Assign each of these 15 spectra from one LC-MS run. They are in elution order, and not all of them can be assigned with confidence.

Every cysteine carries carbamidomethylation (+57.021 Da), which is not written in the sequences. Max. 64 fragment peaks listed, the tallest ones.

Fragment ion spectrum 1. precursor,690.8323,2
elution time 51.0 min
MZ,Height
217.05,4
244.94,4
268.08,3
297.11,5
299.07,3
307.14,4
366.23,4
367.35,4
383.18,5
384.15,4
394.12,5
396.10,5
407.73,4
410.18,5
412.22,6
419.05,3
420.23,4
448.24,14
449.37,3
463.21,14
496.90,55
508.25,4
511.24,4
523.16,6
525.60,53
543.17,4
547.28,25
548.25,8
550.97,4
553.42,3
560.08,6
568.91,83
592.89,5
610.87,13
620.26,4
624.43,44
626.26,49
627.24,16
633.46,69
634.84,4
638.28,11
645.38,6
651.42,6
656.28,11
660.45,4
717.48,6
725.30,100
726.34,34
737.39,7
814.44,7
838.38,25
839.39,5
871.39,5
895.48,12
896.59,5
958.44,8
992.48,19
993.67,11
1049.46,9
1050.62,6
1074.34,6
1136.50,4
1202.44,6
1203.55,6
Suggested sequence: DESGPGIVYRKC, probability 0.99
Calculated monoisotopic mass: 1379.6503 Da | Precursor error: -0.2 ppm | Bonds covered: 11 of 11 | Peptide ends: one end was not made by the enzyme | Stretches of unproven order: none
Interpreted peaks: 217.05 is a2, 244.94 is b2, 307.14 is y2, 448.24 is y7^2, 463.21 is y3, 496.90 is y8^2, 525.60 is y9^2, 543.17 is b6, 568.91 is y10^2, 624.43 is y11-18^2, 626.26 is y4, 627.24 is y4 M+1, 633.46 is y11^2, 638.28 is b7-18, 656.28 is b7, 725.30 is y5, 726.34 is y5 M+1, 737.39 is b8-18, 838.38 is y6, 839.39 is y6 M+1, 895.48 is y7, 896.59 is y7 M+1, 992.48 is y8, 993.67 is y8 M+1, 1049.46 is y9, 1050.62 is y9 M+1, 1074.34 is b10, 1136.50 is y10, 1202.44 is b11

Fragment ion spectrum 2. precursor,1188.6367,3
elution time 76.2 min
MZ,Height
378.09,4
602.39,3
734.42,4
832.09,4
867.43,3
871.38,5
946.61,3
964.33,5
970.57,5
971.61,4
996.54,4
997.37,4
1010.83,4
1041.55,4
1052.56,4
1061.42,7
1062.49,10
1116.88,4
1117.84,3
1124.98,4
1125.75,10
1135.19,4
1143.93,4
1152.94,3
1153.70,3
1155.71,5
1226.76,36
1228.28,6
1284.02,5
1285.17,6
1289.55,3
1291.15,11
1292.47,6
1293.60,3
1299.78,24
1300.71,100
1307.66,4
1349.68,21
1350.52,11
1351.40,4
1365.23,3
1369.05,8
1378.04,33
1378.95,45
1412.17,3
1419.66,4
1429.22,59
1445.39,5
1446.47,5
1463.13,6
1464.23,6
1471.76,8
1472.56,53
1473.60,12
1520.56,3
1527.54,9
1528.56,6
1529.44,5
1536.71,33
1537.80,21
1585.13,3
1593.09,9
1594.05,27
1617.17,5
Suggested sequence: DYVIESTGVFTTQETASAHLKGGAKRVIISAPSK picked at isotope +2, probability 0.80 / DYVIESTGVFTTQ[+0.9840]ETASAHLKGGAKRVIISAPSK picked at isotope +1, probability 0.05
Interpreted peaks for the first candidate: 378.09 is b3, 602.39 is y6, 964.33 is b9, 970.57 is y9, 971.61 is y9 M+1, 996.54 is y20^2, 1061.42 is y21^2, 1062.49 is y31^3, 1226.76 is y12, 1291.15 is y25-18^2 or y25-17^2, 1299.78 is y25^2, 1349.68 is y26^2, 1378.04 is y27^2, 1471.76 is y29^2 or b28-18^2, 1527.54 is y30-18^2, 1536.71 is y30^2, 1593.09 is y31^2

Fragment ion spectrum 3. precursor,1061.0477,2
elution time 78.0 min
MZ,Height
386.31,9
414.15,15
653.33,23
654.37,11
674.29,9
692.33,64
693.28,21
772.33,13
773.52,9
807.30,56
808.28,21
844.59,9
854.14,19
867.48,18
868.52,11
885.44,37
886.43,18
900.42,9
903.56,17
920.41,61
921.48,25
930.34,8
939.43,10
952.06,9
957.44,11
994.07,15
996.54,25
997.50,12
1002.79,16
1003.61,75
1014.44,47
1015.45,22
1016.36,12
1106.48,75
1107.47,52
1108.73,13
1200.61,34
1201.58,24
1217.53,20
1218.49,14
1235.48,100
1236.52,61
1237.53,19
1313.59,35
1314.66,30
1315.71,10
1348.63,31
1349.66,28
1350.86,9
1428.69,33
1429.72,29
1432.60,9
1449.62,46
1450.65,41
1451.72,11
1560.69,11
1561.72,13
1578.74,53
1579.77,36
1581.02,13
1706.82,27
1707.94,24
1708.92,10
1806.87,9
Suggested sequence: DKAVKETIEWLDSNTTAAK picked at isotope +1, probability 0.99
Calculated monoisotopic mass: 2119.0797 Da | Bonds covered: 12 of 18 | Stretches of unproven order: D1-K2, S13-A17, A18-K19
Interpreted peaks: 414.15 is b4, 653.33 is b6-18, 674.29 is y7-18, 692.33 is y7, 693.28 is y7 M+1, 772.33 is b7, 807.30 is y8, 808.28 is y8 M+1, 854.14 is y15^2, 867.48 is b8-18, 868.52 is b8-18 M+1, 885.44 is b8, 886.43 is b8 M+1, 903.56 is y16^2, 920.41 is y9, 921.48 is y9 M+1, 939.43 is y17^2, 952.06 is b17^2, 994.07 is y18-18^2, 996.54 is b9-18, 1014.44 is b9, 1015.45 is b9 M+1, 1106.48 is y10, 1107.47 is y10 M+1, 1200.61 is b10, 1201.58 is b10 M+1, 1217.53 is y11-18, 1235.48 is y11, 1236.52 is y11 M+1, 1313.59 is b11, 1314.66 is b11 M+1, 1348.63 is y12, 1349.66 is y12 M+1, 1428.69 is b12, 1429.72 is b12 M+1, 1432.60 is y13-17, 1449.62 is y13, 1450.65 is y13 M+1, 1560.69 is y14-18, 1561.72 is y14-17, 1578.74 is y14, 1579.77 is y14 M+1, 1706.82 is y15, 1707.94 is y15 M+1

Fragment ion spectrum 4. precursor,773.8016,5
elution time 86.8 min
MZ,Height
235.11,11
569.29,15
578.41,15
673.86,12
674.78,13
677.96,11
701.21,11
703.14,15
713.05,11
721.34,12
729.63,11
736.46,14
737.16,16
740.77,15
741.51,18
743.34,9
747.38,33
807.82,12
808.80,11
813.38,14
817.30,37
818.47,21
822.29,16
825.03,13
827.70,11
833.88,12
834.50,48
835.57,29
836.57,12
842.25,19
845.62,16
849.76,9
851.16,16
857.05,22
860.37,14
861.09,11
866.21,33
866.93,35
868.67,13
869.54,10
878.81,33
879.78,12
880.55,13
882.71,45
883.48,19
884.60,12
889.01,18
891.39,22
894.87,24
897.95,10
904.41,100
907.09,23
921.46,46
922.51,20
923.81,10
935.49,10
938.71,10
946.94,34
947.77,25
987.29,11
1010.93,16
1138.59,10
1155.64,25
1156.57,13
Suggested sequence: DVGLKRTSTGSRVFGAMKGASDGGLFIPHSPNRFPGF picked at isotope +1, probability 0.90
Calculated monoisotopic mass: 3862.9689 Da | Bonds covered: 6 of 36 | Stretches of unproven order: D1-M17, G19-F26, P28-H29, P31-F37
Interpreted peaks: 578.41 is y10^2, 701.21 is y20^3, 817.30 is b25^3 or b16^2, 834.50 is y7, 835.57 is y7 M+1, 866.21 is b26^3, 882.71 is b17^2, 921.46 is y8, 922.51 is y8 M+1, 946.94 is b18^2, 987.29 is y19^2, 1010.93 is b20^2 or b30^3, 1138.59 is y10-17, 1155.64 is y10, 1156.57 is y10 M+1

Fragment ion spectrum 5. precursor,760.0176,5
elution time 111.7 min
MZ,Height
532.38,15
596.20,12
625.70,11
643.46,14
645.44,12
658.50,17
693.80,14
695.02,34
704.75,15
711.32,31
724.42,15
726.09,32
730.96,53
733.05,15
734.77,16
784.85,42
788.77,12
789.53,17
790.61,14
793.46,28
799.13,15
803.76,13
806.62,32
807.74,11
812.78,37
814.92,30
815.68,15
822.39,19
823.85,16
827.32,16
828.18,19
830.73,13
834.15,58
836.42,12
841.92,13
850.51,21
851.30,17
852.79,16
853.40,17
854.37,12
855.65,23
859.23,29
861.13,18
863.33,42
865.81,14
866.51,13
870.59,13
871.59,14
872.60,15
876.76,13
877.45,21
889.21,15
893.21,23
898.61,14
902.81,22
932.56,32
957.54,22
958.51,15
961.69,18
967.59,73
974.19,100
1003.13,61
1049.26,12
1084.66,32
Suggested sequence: DRGVNTFSPEGRLFQVEYAIEAIKLGSTAIGVKTK picked at isotope +1, probability 0.65 / DRGVNTFSPEGRLFQ[+0.9840]VEYAIEAIKLGSTAIGVKTK, probability 0.30
Interpreted peaks for the first candidate: 532.38 is y5, 643.46 is b6, 645.44 is y6, 850.51 is y17^2, 877.45 is b8, 961.69 is y10

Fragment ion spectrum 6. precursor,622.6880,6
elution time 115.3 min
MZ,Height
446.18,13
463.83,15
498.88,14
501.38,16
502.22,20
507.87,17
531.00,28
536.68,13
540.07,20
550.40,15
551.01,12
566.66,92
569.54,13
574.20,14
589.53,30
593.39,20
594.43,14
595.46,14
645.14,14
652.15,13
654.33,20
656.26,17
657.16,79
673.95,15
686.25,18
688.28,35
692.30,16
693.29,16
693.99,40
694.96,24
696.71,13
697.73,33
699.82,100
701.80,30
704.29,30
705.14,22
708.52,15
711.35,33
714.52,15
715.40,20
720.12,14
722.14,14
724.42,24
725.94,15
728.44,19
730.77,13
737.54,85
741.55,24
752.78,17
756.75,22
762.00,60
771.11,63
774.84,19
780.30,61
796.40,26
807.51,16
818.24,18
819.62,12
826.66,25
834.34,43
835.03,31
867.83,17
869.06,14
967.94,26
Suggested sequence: DPIRILVKKDELTLEGIKQFYVAVEKEEWKL picked at isotope +1, probability 0.99
Calculated monoisotopic mass: 3729.0757 Da | Bonds covered: 8 of 30 | Stretches of unproven order: D1-I5, K8-L14, E15-K18, Q19-Y21, V22-K26, W29-L31
Interpreted peaks: 446.18 is y3, 595.46 is b5, 688.28 is b18^3, 704.29 is y5, 708.52 is b6, 771.11 is y19^3 or y12^2, 807.51 is b7, 818.24 is b14^2, 834.34 is b21^3, 835.03 is y13^2

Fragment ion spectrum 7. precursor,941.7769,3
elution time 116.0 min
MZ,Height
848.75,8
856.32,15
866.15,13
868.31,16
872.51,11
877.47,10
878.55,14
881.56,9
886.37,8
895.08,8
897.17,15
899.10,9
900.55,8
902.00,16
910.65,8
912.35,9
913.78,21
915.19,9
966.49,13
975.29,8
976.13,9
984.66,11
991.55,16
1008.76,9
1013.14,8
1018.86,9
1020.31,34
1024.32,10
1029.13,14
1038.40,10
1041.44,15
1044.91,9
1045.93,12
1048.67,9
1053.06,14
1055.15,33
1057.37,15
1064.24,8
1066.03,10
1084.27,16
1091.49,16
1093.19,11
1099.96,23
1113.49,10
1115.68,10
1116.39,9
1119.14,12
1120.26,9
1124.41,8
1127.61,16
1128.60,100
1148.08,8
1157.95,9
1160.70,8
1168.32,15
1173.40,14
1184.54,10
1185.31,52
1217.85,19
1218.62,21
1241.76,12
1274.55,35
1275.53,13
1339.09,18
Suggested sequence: DLLLLGCGPDGHTCSLFPDHEVLQE picked at isotope +1, probability 0.80 / anything else, probability 0.20
Interpreted peaks: 966.49 is y8, 1113.49 is y9, 1168.32 is b21^2, 1184.54 is y21^2, 1217.85 is b22^2, 1274.55 is b23^2

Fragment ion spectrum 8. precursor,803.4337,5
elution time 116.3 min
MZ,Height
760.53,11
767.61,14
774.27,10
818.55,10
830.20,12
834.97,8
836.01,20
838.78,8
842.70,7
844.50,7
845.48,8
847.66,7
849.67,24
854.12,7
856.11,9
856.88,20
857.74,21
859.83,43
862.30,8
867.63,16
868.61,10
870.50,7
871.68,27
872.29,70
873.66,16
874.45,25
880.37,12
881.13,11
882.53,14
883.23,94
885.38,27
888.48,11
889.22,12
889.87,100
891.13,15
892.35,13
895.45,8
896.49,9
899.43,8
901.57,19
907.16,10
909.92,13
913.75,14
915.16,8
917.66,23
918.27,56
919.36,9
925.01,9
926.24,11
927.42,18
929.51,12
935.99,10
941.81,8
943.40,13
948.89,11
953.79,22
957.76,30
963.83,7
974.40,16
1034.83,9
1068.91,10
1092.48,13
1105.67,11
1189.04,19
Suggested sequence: DAGTIAGLNVIRIVNEPTAAAIAYGLDKTDTEKHIVVY picked at isotope +1, probability 0.75 / anything else, probability 0.25
Interpreted peaks: 870.50 is y7-17, 918.27 is b18^2, 953.79 is b19^2

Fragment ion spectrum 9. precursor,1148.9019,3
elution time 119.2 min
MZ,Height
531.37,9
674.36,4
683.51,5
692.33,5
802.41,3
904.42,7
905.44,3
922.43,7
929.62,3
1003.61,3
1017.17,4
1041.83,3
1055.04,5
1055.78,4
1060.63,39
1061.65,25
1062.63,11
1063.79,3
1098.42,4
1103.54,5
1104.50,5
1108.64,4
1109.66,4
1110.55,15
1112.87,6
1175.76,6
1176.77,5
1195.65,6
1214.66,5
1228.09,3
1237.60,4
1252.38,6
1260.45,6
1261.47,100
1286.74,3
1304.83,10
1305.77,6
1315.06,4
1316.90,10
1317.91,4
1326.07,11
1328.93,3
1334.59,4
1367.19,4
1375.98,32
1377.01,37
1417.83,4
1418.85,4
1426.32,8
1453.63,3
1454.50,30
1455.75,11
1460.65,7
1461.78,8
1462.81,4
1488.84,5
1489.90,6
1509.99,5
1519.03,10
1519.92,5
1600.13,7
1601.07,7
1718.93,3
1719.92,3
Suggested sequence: DKYEGVTEPEGEFELTEAIEDGPRPFKVFL picked at isotope +3, probability 0.90
Calculated monoisotopic mass: 3440.6664 Da | Bonds covered: 10 of 29 | Stretches of unproven order: D1-V6, T7-E8, P9-E12, F13-L15, T16-E17, P23-L30
Interpreted peaks: 674.36 is b6-18, 692.33 is b6, 922.43 is b8, 1003.61 is y8, 1060.63 is y9, 1061.65 is y9 M+1, 1110.55 is y19-18^2 or y19-17^2, 1175.76 is y10, 1176.77 is y10 M+1, 1286.74 is y11-18, 1304.83 is y11, 1305.77 is y11 M+1, 1334.59 is b12, 1375.98 is y24^2, 1417.83 is y12, 1418.85 is y12 M+1, 1488.84 is y13, 1489.90 is y13 M+1, 1718.93 is y15, 1719.92 is y15 M+1

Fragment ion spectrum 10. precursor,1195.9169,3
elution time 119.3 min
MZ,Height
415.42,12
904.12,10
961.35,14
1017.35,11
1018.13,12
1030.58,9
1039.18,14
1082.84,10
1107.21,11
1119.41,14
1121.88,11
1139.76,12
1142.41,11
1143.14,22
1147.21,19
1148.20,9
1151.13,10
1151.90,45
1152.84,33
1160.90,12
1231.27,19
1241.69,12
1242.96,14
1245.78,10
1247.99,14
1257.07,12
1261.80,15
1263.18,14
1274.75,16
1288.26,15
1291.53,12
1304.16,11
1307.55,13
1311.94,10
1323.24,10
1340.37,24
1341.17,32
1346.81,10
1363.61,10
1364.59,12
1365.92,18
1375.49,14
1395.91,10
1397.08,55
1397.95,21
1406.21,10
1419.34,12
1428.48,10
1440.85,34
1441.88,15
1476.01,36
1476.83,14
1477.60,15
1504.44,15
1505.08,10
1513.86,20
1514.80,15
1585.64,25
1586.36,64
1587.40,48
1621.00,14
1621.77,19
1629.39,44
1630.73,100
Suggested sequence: DSKN[+0.9840]DPPMGCASFTAQVIILNHPGQISAGYSPVL, probability 0.40 / DSKNDPPMGCASFTAQ[+0.9840]VIILNHPGQISAGYSPVL, probability 0.25 / DSKNDPPMGCASFTAQVIILN[+0.9840]HPGQISAGYSPVL, probability 0.10 / anything else, probability 0.25
Interpreted peaks for the first candidate: 415.42 is y4, 1039.18 is y20^2, 1119.41 is b32^3, 1247.99 is b23^2, 1397.08 is b26^2, 1440.85 is b27^2, 1476.01 is b28^2, 1505.08 is b29^2 or y29-17^2, 1586.36 is b30^2, 1621.00 is b31-18^2

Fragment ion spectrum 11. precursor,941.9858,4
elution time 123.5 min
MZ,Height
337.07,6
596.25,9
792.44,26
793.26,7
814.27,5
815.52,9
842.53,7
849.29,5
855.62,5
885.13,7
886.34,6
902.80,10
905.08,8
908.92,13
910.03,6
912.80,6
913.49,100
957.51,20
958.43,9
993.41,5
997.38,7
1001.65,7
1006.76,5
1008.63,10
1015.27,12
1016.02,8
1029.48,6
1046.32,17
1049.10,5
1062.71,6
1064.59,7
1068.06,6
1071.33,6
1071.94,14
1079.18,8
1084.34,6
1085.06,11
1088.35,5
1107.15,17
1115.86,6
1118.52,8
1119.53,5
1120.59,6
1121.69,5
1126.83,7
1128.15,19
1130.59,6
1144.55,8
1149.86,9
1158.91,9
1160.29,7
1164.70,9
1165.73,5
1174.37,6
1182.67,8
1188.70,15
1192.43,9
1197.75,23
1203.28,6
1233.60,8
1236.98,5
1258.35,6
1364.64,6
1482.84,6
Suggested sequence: DLAGRDLTDYLMKILMERGYTFSTTAEREIVR picked at isotope +1, probability 0.90
Calculated monoisotopic mass: 3762.9073 Da | Bonds covered: 9 of 31 | Stretches of unproven order: D1-D6, K13-R18, G19-I30, V31-R32
Interpreted peaks: 815.52 is y14^2, 842.53 is b8, 957.51 is b9, 958.43 is b9 M+1, 1008.63 is y25^3, 1046.32 is y26^3, 1068.06 is b18^2, 1120.59 is b10, 1121.69 is b10 M+1, 1144.55 is y10-17, 1164.70 is b30^3, 1233.60 is b11, 1364.64 is b12

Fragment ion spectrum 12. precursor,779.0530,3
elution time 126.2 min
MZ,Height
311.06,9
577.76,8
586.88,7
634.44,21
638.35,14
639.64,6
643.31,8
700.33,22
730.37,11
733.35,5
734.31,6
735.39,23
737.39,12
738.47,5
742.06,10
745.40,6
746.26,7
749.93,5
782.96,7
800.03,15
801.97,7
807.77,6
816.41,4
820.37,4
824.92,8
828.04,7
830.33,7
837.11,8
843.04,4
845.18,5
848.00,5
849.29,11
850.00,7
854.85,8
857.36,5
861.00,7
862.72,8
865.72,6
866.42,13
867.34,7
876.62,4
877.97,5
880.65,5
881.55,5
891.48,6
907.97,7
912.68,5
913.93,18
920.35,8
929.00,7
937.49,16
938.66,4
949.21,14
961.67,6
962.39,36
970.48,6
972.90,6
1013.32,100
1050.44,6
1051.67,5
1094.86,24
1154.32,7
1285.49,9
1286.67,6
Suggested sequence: [+42.0106]-DNNRSLDLDSIIAEVKAQYE, probability 0.70 / anything else, probability 0.30
Interpreted peaks: 311.06 is y2, 577.76 is b10-18^2, 586.88 is b10^2, 634.44 is b11-18^2, 638.35 is y5, 643.31 is b11^2, 700.33 is b12^2, 730.37 is b19^3, 735.39 is b13^2, 737.39 is y6, 738.47 is y6 M+1, 800.03 is b14^2, 857.36 is b7, 866.42 is y7, 867.34 is y7 M+1, 913.93 is b16^2, 920.35 is y8-17, 937.49 is y8, 938.66 is y8 M+1, 949.21 is b17^2, 970.48 is b8, 1013.32 is b18^2, 1094.86 is b19^2, 1285.49 is b11, 1286.67 is b11 M+1

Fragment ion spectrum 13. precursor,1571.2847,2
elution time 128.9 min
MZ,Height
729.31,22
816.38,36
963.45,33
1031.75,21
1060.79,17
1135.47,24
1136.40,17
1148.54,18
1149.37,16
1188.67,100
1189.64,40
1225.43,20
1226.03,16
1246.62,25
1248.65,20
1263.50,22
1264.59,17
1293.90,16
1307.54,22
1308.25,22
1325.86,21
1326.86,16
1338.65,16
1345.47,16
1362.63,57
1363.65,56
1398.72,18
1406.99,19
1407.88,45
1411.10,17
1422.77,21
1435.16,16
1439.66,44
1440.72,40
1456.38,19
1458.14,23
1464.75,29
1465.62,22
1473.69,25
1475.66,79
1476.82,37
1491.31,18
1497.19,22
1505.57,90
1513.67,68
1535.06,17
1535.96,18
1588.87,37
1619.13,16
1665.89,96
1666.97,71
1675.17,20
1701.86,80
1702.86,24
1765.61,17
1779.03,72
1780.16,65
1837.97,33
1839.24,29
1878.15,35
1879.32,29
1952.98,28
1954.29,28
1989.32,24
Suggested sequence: DPPMGCASFTAQVIILNHPGQISAGYSPVL picked at isotope +1, probability 0.99
Calculated monoisotopic mass: 3139.5471 Da | Bonds covered: 14 of 29 | Stretches of unproven order: P3-A7, T10-A11, P19-V29
Interpreted peaks: 729.31 is b7, 816.38 is b8, 963.45 is b9, 1135.47 is b11, 1136.40 is b11 M+1, 1188.67 is y12, 1189.64 is y12 M+1, 1246.62 is b12-17, 1263.50 is b12, 1264.59 is b12 M+1, 1325.86 is y13, 1326.86 is y13 M+1, 1362.63 is b13, 1363.65 is b13 M+1, 1422.77 is y14-17, 1439.66 is y14, 1440.72 is y14 M+1, 1464.75 is y28^2, 1475.66 is b14, 1476.82 is b14 M+1, 1505.57 is b29^2, 1513.67 is y29^2, 1588.87 is b15, 1665.89 is y16, 1666.97 is y16 M+1, 1701.86 is b16, 1702.86 is b16 M+1, 1779.03 is y17, 1780.16 is y17 M+1, 1878.15 is y18, 1879.32 is y18 M+1, 1952.98 is b18

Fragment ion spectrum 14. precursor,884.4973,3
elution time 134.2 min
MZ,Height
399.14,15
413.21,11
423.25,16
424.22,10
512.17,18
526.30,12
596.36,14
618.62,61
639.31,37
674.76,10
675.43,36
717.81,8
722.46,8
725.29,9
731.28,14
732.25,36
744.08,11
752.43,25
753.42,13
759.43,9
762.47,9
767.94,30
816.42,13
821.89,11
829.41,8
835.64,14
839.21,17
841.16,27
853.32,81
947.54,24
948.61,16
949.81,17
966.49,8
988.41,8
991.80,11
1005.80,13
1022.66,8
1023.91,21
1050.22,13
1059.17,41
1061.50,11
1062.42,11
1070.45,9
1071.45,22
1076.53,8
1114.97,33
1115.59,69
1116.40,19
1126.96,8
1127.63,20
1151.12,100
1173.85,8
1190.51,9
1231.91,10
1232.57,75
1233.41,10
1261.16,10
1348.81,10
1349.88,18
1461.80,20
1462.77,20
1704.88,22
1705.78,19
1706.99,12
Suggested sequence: [+42.0106]-DAGLIAGLNVLRIINEPTAAAIAYGL, probability 0.75 / anything else, probability 0.25
Interpreted peaks: 399.14 is b4, 423.25 is y4, 512.17 is b5, 618.62 is b12^2, 674.76 is b13^2, 722.46 is b14-18^2, 731.28 is b14^2 or y8-18, 853.32 is b16^2, 947.54 is y10, 948.61 is y10 M+1, 949.81 is y18^2, 966.49 is b10, 1061.50 is b11-18 or y21-18^2, 1070.45 is y21^2, 1076.53 is y11, 1115.59 is b22^2, 1127.63 is y22^2, 1151.12 is b23^2, 1190.51 is y12, 1232.57 is b24^2, 1261.16 is b25^2, 1348.81 is b13, 1461.80 is b14, 1462.77 is b14 M+1, 1704.88 is b16, 1705.78 is b16 M+1

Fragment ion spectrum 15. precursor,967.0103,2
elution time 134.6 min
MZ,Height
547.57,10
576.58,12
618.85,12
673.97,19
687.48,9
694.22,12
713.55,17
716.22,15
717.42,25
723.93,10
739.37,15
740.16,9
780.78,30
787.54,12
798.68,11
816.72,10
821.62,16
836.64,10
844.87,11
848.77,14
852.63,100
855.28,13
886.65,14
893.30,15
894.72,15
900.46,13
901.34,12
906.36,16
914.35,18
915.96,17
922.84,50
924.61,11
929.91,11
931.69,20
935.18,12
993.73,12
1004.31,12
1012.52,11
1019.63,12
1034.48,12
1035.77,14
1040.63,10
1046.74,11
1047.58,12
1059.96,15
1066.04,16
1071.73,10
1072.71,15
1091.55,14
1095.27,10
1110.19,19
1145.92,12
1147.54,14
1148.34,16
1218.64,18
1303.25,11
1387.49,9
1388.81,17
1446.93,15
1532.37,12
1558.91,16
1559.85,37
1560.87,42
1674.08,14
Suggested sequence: DFGLIGLAVM[+15.9949]GQN[+0.9840]LILNGA, probability 0.80 / DFGLIGLAVM[+15.9949]GQ[+0.9840]NLILNGA, probability 0.05 / anything else, probability 0.15
Interpreted peaks for the first candidate: 787.54 is b8, 886.65 is b9, 900.46 is y9, 1047.58 is y10, 1072.71 is b11-18, 1218.64 is b12, 1446.93 is b14, 1559.85 is b15, 1560.87 is b15 M+1

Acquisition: The sample material stems from Schizosaccharomyces pombe OY26. Sample details: strain: oy26; material: whole cell lysate; extract: in-gel digest with AspN. Proteins were cut into peptides with Asp-N. These are CID spectra acquired on LTQ Orbitrap Elite. Fragment m/z values are accurate only to about 0.5.